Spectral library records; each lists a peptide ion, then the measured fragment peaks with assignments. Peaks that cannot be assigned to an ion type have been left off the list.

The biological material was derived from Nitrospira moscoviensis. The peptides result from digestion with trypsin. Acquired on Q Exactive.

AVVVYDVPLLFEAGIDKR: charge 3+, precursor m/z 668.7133
171.113;999 = b_2,
303.214;788 = y_2,
143.118;744 = a_2,
1258.718;574 = y_11,
175.119;546 = y_1,
270.182;468 = b_3,
935.490;330 = y_8,
378.166;324 = internal VYD,
1048.580;197 = y_9,
324.229;176 = internal PLL,
659.387;161 = y_6,
588.349;133 = y_5,
788.430;114 = y_7,
629.866;111 = y_11 2+,
1241.695;86 = y_11-NH3
Match confidence: confident, 99%

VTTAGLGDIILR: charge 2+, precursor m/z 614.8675
856.527;999 = y_8,
686.421;895 = y_6,
86.097;659 = L/I immonium,
173.129;608 = a_2,
514.372;571 = y_4,
927.564;483 = y_9,
183.113;459 = b_2-H2O,
284.161;452 = b_3-H2O,
1028.613;448 = y_10,
175.120;432 = y_1,
201.124;397 = b_2,
145.097;357 = internal TA-CO,
799.507;266 = y_7,
173.093;251 = internal TA,
230.114;243 = internal TAG,
185.093;237 = internal TT-H2O,
212.103;154 = internal TAG-H2O,
629.403;127 = y_5,
143.118;121 = internal GL-CO,
288.203;121 = y_2,
401.291;113 = y_3,
271.177;96 = y_2-NH3,
286.140;87 = internal LGD,
1129.663;81 = y_11,
355.198;77 = b_4-H2O,
171.113;76 = internal GL,
203.103;72 = internal TT,
155.081;70 = internal TA-H2O,
399.224;66 = internal LGDI,
331.162;60 = internal TTAG,
242.151;53 = internal AGL,
175.108;52 = internal TT-CO,
228.134;50 = internal GLG
Match confidence: confident, 99%

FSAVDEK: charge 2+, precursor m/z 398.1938
120.080;999 = F immonium,
129.102;216 = y_1-H2O,
84.081;202 = K-NH3 immonium,
72.081;165 = V immonium,
258.143;129 = y_2-H2O,
207.111;125 = a_2,
276.153;118 = y_2,
147.112;102 = y_1,
391.180;75 = y_3,
561.284;67 = y_5,
84.044;66 = E-H2O immonium,
217.098;57 = b_2-H2O,
648.318;51 = y_6,
130.085;49 = y_1-NH3,
235.106;37 = b_2,
102.055;31 = E immonium,
490.246;30 = y_4,
373.170;28 = y_3-H2O,
60.045;26 = S immonium,
286.136;26 = internal AVD
Match confidence: confident, 99%

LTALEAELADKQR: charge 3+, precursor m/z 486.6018
175.118;999 = y_1,
187.143;923 = a_2,
157.133;720 = internal AL-CO,
215.138;621 = b_2,
431.270;552 = y_3,
617.333;552 = y_5,
730.417;525 = y_6,
197.127;500 = b_2-H2O,
930.495;500 = y_8,
185.128;472 = internal AL,
173.091;395 = internal TA,
859.458;369 = y_7,
243.132;346 = internal LE,
314.170;316 = internal ALE,
1059.536;306 = y_9,
546.297;246 = y_4,
145.096;239 = internal TA-CO,
521.266;225 = y_9-H2O 2+,
102.055;220 = E immonium,
201.086;199 = internal EA,
530.272;191 = y_9 2+,
465.751;171 = y_8 2+,
268.165;166 = b_3-H2O,
586.814;152 = y_10 2+,
365.711;141 = y_6 2+,
286.175;127 = b_3,
112.086;112 = R-NH3 immonium,
303.177;107 = y_2,
622.332;106 = y_11 2+,
155.080;100 = internal TA-H2O,
183.075;99 = internal EA-H2O,
158.092;86 = y_1-NH3,
330.128;85 = internal EAE,
385.208;85 = internal ALEA,
421.227;84 = y_7-H2O 2+,
101.071;83 = Q immonium,
312.116;78 = internal EAE-H2O
Match confidence: confident, 99%

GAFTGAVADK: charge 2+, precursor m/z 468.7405
120.080;999 = F immonium,
101.071;243 = a_2,
560.301;198 = y_6,
72.081;195 = V immonium,
333.175;157 = y_3,
129.102;151 = y_1-H2O,
661.349;139 = y_7,
221.127;124 = internal FT-CO,
147.112;121 = y_1,
129.065;112 = b_2,
84.081;110 = K-NH3 immonium,
262.138;95 = y_2,
230.112;80 = internal TGA,
249.122;65 = internal FT,
130.086;56 = y_1-NH3,
432.244;53 = y_4,
228.132;49 = internal GAV,
231.112;47 = internal FT-H2O,
395.706;38 = y_8-H2O 2+,
143.117;38 = internal AV-CO,
74.060;36 = T immonium,
503.277;28 = y_5,
276.133;28 = b_3,
377.180;27 = b_4,
171.111;27 = internal AV,
329.179;25 = internal TGAV,
244.128;24 = y_2-H2O,
159.076;23 = internal TG,
286.139;21 = internal VAD,
315.164;18 = y_3-H2O,
808.414;16 = y_8,
299.170;15 = internal GAVA
Match confidence: confident, 99%